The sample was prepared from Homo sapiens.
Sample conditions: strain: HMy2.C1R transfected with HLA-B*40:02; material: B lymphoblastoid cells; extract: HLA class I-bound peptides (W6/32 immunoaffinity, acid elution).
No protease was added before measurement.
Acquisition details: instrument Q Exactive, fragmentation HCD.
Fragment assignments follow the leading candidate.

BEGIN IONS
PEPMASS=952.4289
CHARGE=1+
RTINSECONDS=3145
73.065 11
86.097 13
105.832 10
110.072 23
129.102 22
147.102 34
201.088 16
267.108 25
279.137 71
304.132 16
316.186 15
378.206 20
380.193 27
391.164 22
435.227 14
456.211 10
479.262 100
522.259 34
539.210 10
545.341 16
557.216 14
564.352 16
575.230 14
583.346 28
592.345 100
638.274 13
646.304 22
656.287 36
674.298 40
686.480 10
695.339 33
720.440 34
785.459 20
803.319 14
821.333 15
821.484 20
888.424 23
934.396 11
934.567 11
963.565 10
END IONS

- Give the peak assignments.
  279.137,y2
378.206,y3
435.227,y4
522.259,y5
201.088,b2
575.230,b6
674.298,b7
821.333,b8
557.216,b6-18
656.287,b7-18
803.319,b8-18
646.304,a7
304.132,internal GVM(ox)
391.164,internal SGVM(ox)
86.097,imm(L/I)

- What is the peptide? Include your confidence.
  AETESGVM(ox)L, 0.95
Looks chimeric with: HELVIKTL (1+), giving b2 267.108, b3 380.193, b4 479.262, b5 592.345, y6 686.480, b6 720.440, b7 821.484